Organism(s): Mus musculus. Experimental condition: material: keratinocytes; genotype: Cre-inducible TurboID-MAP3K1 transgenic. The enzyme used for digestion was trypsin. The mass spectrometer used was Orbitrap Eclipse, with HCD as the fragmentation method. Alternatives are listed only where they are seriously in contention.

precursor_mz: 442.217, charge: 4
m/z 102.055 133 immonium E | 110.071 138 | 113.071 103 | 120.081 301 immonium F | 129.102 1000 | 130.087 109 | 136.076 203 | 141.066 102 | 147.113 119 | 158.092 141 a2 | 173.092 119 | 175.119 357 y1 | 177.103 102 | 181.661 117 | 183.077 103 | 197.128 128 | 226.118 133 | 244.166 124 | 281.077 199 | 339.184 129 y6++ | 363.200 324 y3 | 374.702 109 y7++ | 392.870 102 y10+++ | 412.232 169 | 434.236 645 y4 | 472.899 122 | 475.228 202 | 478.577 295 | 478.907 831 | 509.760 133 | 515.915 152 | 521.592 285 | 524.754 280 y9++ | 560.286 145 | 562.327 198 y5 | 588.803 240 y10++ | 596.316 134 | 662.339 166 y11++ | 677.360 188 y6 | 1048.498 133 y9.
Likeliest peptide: NAEQFKD[Carbamidomethyl]QADKASTR
Estimated probability: 0.70
Also possible: anything else 0.30